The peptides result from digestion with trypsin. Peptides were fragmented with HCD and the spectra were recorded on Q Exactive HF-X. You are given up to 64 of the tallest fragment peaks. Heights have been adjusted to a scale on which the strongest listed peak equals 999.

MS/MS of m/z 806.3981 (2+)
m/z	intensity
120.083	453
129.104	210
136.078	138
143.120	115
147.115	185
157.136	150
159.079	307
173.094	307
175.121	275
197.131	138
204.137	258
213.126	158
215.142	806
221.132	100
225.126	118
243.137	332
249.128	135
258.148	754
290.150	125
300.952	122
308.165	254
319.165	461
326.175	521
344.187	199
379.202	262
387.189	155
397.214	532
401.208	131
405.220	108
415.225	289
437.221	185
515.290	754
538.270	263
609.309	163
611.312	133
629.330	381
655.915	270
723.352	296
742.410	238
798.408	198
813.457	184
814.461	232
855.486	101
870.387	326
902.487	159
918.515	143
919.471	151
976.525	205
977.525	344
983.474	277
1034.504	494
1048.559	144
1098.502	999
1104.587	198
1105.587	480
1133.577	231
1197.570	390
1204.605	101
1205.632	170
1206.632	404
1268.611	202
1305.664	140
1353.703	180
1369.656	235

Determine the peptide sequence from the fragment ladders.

Precursor m/z 806.3981, charge 2+, neutral mass 1610.782 Da.

y series, C-terminal residue first, counted from water plus a proton (19.018):
y1 175.121: +156.103 = R
y2 290.150: +115.029 = D
y3 437.221: +147.071 = F
y4 538.270: +101.049 = T
y5 609.309: +71.039 = A
y6 723.352: +114.043 = N
y7 870.387: +147.035 = M(+15.99)
y8 983.474: +113.087 = L/I
y9 1098.502: +115.028 = D
y10 1197.570: +99.068 = V
y11 1268.611: +71.041 = A
y12 1369.656: +101.045 = T
Step from the final y ion to the whole peptide (MH+): 242.13 = possibly E + L/I, or K + N (order not shown)

Reading from the N-terminal end, the b series starts at a proton (1.007):
b2 243.137: +242.130 = possibly E + L/I, or K + N (order not shown)
b3 344.187: +101.050 = T
b4 415.225: +71.038 = A
b6 629.330: +214.105 = possibly D + V (order not shown)
b7 742.410: +113.080 = L/I

Reading, N- to C-terminus: <gap 242.130>TAVDLM(ox)NATFDR (unresolved stretches are given as masses). L stands for leucine or isoleucine, which have the same mass.

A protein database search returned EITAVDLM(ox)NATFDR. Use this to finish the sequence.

- EI: calculated 242.127, observed 242.130
Peptide mass: 1610.761 Da (calculated).

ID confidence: 99%
Peak labels:
120.08 immonium F
173.09 int(TA)
175.12 y1
215.14 a2
221.13 int(TF-CO)
225.13 b2-H2O
243.14 b2
249.13 int(TF)
290.15 y2
326.18 b3-H2O
344.19 b3
397.21 b4-H2O
415.23 b4
437.22 y3
538.27 y4
609.31 y5
611.31 b6-H2O
629.33 b6
723.35 y6
742.41 b7
870.39 y7
919.47 y8-CH4SO
983.47 y8
1034.50 y9-CH4SO
1098.50 y9
1133.58 y10-CH4SO
1197.57 y10
1204.61 y11-CH4SO
1268.61 y11
1305.66 y12-CH4SO
1369.66 y12